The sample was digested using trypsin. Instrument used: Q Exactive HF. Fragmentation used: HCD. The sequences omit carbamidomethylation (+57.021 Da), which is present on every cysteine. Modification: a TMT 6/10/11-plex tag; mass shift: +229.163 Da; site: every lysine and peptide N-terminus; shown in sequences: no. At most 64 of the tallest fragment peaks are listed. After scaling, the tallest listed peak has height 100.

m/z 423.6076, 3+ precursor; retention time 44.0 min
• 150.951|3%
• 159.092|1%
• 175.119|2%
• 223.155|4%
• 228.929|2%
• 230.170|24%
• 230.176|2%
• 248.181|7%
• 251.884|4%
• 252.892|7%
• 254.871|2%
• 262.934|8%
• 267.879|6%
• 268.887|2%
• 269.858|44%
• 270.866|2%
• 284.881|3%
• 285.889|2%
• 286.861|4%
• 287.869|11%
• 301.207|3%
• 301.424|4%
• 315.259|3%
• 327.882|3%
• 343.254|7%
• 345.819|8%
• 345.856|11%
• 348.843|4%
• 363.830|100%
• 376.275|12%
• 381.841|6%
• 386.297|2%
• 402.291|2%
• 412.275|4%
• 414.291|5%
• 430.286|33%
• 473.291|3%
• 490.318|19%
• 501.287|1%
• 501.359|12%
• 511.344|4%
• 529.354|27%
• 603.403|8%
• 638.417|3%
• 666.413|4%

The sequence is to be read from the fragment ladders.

The 3+ precursor at m/z 423.6076 corresponds to a neutral mass of 1267.801 Da.

y ions: C-terminus first, starting mass water plus a proton (19.018):
y1 376.275: +357.257 = K(+229.16)
y2 490.318: +114.043 = N
y3 603.403: +113.085 = L/I
Subtract the last y ion from the whole peptide (MH+): 665.41 = a stretch that the mass alone does not identify

b ladder, starting at 1.007 for a proton, read from the N-terminus:
b1 343.254: +342.247 = L/I with the terminal +229.16
b2 430.286: +87.032 = S
b3 529.354: +99.068 = V
b4 666.413: +137.059 = H
MH+ less water exceeds the last b ion by 584.38, corresponding to a stretch that the mass alone does not identify

Record: peptide LSVHINK, matched; mass 1267.802 Da, calculated. Note that the steps do not separate L from I.

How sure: almost certain, 99%
Fragment matches: 230.170 (cleaved tag), 315.259 (a1), 343.254 (b1), 376.275 (y1), 402.291 (a2), 412.275 (b2-H2O), 430.286 (b2), 473.291 (y2-NH3), 490.318 (y2), 501.359 (a3), 511.344 (b3-H2O), 529.354 (b3), 603.403 (y3), 638.417 (a4), 666.413 (b4)